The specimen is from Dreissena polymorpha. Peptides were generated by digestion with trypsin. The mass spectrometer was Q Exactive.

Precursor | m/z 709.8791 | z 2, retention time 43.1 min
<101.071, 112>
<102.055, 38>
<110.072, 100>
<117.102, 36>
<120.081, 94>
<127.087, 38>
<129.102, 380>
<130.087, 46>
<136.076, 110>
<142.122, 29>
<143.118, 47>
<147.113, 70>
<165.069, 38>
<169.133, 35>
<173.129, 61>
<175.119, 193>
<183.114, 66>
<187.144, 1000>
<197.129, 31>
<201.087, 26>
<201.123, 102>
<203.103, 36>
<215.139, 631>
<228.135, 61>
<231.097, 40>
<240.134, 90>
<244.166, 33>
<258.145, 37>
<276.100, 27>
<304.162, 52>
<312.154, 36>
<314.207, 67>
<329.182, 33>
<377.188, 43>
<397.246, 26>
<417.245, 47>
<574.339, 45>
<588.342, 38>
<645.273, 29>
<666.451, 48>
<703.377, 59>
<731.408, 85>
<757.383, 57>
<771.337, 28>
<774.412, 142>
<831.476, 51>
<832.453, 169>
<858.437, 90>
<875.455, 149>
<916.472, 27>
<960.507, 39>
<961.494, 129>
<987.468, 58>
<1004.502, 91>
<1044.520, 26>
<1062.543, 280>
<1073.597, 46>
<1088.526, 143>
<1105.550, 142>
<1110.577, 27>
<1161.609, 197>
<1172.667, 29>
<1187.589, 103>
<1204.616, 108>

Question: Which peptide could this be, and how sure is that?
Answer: TIVTETGEK(+43.01)IER 90%

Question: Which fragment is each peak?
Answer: 187.144 a2, 215.139 b2, 175.119 y1, 875.455 y7, 1088.526 y9-NH3, 1105.550 y9, 774.412 y6, 1204.616 y10, 1187.589 y10-NH3, 201.123 internal-VT, 1004.502 y8, 858.437 y7-NH3, 314.207 b3, 183.114 internal-VT-H2O, 173.129 internal-VT-CO, 987.468 y8-NH3, 757.383 y6-NH3, 304.162 y2, 417.245 y3, 231.097 internal-TE, 102.055 imm. E, 588.342 y4, 203.103 internal-TE-CO, 197.129 b2-H2O, 397.246 b4-H2O

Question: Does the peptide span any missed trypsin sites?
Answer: Count: 0.

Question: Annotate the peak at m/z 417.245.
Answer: What appears at m/z 417.245 is y3, namely the last 3 residues (IER), charge 1+.

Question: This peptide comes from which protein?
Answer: Small ribosomal subunit protein eS1 (DPMN_115966, A0A9D4KNV9), residues 239 to 250.

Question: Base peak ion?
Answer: The ion at m/z 187.144 is a2, corresponding to the first 2 residues (TI), charge 1+, minus CO.